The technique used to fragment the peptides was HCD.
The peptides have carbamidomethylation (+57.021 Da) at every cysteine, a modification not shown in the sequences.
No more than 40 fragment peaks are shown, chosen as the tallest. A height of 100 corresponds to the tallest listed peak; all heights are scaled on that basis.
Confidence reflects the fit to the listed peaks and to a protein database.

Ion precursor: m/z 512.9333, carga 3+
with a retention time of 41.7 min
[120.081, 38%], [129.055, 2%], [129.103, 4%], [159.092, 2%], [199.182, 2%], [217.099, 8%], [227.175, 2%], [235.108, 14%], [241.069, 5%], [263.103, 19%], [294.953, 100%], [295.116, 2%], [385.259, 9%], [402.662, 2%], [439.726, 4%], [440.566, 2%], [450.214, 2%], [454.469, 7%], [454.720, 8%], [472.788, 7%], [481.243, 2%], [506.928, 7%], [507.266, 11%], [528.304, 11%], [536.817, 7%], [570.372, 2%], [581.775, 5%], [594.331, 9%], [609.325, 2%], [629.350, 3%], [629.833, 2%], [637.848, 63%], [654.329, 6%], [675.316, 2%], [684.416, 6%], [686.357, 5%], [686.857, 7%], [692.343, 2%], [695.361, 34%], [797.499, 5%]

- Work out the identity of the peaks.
  637.848 y11++ | 120.081 F immonium | 695.361 y12++ | 263.103 b2 | 235.108 a2 | 528.304 y9-NH3++ | 507.266 parent-H2O+++ iso1 | 594.331 y10++ | 385.259 y3 | 506.928 parent-H2O+++ | 536.817 y9++ | 686.857 y12-H2O++ iso1 | 472.788 y8++ | 684.416 y6 | 686.357 y12-H2O++ | 797.499 y7 | 570.372 y5

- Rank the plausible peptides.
  FDSDQFLNGKPIR, secure, 99%

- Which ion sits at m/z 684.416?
  Assignment for m/z 684.416: y6, i.e. the last 6 residues (NGKPIR), charge 1+.

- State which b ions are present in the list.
  b2.

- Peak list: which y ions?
  y3, y5, y6, y7, y8, y9, y10, y11 and y12.

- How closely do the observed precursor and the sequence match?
  Calculated m/z 512.9317 implies an error of +3.1 ppm.